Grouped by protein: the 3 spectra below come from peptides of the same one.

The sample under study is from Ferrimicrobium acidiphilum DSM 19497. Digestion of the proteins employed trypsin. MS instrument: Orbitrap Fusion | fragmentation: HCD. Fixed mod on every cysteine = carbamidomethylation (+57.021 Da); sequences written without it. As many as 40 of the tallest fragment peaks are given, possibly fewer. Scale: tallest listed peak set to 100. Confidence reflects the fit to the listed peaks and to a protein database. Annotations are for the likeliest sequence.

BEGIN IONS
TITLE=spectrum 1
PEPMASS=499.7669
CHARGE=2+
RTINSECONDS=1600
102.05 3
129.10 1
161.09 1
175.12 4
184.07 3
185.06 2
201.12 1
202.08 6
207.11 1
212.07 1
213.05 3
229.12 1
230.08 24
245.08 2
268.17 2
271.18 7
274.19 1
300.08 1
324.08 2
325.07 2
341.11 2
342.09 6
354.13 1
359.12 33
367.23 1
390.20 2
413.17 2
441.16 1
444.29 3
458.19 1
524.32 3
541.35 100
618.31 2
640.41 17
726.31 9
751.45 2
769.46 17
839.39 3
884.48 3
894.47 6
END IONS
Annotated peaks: 175.12 [y1], 274.19 [y2], 444.29 [y4], 541.35 [y5], 271.18 [y5^2], 640.41 [y6], 769.46 [y7], 884.48 [y8], 230.08 [b2], 359.12 [b3], 458.19 [b4], 524.32 [y5-NH3], 751.45 [y7-H2O], 212.07 [b2-H2O], 213.05 [b2-NH3], 341.11 [b3-H2O], 342.09 [b3-NH3], 441.16 [b4-NH3], 202.08 [a2], 201.12 [internal EV-CO], 229.12 [internal EV], 245.08 [internal DE], 268.17 [internal VPA], 367.23 [internal VPAV], 102.05 [imm(E)]
Peptide: NDEVPAVVR [confident]

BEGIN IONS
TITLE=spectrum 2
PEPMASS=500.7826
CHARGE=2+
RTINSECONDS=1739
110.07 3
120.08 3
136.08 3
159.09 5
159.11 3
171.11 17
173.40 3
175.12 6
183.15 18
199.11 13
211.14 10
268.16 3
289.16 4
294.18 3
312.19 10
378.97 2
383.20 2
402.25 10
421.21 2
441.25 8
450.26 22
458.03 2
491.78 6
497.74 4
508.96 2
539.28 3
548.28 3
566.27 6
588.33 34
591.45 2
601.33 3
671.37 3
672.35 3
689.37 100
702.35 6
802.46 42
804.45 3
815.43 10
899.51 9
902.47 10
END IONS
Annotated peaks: 175.12 [y1], 289.16 [y2], 402.25 [y3], 588.33 [y4], 689.37 [y5], 802.46 [y6], 899.51 [y7], 450.26 [y7^2], 199.11 [b2], 312.19 [b3], 671.37 [y5-H2O], 672.35 [y5-NH3], 441.25 [y7-H2O^2], 294.18 [b3-H2O], 171.11 [a2], 491.78 [p-H2O^2], 183.15 [internal PI-CO], 211.14 [internal PI], 159.09 [imm(W)]
Peptide: TPITWINR [confident]

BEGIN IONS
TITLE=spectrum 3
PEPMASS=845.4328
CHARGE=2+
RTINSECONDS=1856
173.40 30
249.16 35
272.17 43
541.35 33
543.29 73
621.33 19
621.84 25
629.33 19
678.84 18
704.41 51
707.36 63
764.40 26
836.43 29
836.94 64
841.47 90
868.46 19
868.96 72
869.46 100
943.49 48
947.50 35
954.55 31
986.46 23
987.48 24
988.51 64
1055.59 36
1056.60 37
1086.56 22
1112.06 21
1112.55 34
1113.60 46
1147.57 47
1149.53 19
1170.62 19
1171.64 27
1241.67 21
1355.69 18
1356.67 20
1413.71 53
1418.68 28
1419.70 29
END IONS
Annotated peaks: 272.17 [y2], 541.35 [y5], 704.41 [y6], 841.47 [y7], 954.55 [y8], 1055.59 [y9], 1170.62 [y10], 1241.67 [y11], 621.33 [y11^2], 1356.67 [y12], 678.84 [y12^2], 1413.71 [y13], 707.36 [y13^2], 986.46 [b9], 1149.53 [b10], 1418.68 [b13], 249.16 [a2], 836.43 [p-H2O^2], 836.94 [p-NH3^2], 621.84 [y11^2 iso1], 1056.60 [y9 iso1], 1419.70 [b13 iso1]
Peptide: YLGDADTIHYGLVPR [confident]

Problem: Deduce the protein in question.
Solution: Magnesium-chelatase 38 kDa subunit (bchI1, A0A0D8FSZ9).

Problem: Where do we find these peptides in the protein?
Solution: TPITWINR (119-126), YLGDADTIHYGLVPR (158-172), NDEVPAVVR (324-332).

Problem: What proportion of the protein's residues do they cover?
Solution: 7% of the protein: 32 of 461 residues.